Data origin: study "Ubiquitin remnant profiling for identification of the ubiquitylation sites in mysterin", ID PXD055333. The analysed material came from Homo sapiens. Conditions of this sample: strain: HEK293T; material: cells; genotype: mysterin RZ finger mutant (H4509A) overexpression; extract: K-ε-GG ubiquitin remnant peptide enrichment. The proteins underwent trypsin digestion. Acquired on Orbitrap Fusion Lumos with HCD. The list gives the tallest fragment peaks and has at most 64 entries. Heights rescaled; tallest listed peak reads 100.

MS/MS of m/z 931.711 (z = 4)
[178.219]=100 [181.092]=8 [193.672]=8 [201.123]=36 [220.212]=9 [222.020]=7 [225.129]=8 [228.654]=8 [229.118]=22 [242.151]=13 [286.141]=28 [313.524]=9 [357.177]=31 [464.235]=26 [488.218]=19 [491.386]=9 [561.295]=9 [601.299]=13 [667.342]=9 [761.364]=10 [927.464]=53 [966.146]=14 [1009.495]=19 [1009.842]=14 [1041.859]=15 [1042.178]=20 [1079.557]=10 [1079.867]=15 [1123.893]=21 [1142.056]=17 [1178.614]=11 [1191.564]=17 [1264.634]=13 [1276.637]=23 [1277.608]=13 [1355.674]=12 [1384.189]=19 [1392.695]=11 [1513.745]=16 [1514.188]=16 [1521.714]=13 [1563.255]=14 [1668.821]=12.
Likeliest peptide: DLGAMIVEQGTVLDRIDYNVEQSC(+57.02)IK(+114.04)TEDGLK
Est. probability: 85%
Elemental formula: C157H259N43O57S2 | Intensity explained: 42% | Bond coverage: 11 of 31 | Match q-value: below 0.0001 | Source protein: Syntaxin-16 (STX16, O14662) | Taxon: Homo sapiens
Peak assignments: [(201.123, "a2"), (229.118, "b2"), (242.151, "int(LGA)"), (286.141, "b3"), (357.177, "b4"), (488.218, "b5"), (561.295, "y5"), (601.299, "b6"), (761.364, "y12^2"), (927.464, "parent-NH3^4"), (1041.859, "y26^3"), (1079.557, "y27^3"), (1264.634, "y10"), (1355.674, "y22^2"), (1384.189, "y23^2"), (1392.695, "y11"), (1521.714, "y12")]